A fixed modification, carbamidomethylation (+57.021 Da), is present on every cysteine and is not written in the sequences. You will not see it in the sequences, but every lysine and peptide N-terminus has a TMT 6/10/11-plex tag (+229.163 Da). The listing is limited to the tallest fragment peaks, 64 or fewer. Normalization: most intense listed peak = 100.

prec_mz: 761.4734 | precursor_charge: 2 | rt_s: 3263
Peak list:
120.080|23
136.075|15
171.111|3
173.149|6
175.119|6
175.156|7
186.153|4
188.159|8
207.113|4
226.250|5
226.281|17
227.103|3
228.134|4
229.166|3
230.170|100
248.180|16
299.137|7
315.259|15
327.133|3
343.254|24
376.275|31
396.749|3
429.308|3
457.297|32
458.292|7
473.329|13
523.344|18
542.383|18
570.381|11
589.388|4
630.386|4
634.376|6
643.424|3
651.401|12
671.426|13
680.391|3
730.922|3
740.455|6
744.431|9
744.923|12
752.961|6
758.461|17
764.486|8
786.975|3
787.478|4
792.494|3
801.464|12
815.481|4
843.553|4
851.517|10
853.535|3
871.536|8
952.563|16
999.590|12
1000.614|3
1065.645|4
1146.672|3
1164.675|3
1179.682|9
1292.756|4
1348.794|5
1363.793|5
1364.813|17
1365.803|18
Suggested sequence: LNITSLQFK (high)
Modified residues: only the fixed ones
Formula: C65[13C]8H122N14[15N]2O18
Share of listed intensity explained: 62%
Bond coverage: 8 of 8
Observed mass: 1520.932 Da
Order not fixed by the main ion series: none
Fragment assignments:
y1: 376.28
y2: 523.34
y3: 651.40
y4: 764.49
y5: 851.52
y6: 952.56
y7: 1065.65
y8: 1179.68
b1: 343.25
b2: 457.30
b3: 570.38
b4: 671.43
b5: 758.46
b6: 871.54
b7: 999.59
b8: 1146.67
y3-NH3: 634.38
b5-H2O: 740.46
b6-H2O: 853.54
a1: 315.26
a3: 542.38
a6: 843.55
prec-NH3 2+: 752.96
internal-NI: 228.13
imm(F): 120.08
cleaved tag: 230.17

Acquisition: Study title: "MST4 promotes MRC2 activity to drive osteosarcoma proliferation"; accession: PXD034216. Species sampled: Homo sapiens. Sample details: strain: SaOS-2; material: osteosarcoma cells; tmt mix: MST4 overexpression and empty vector control, three replicates each. Proteins were digested with trypsin. Acquisition details: instrument Orbitrap Fusion, fragmentation HCD.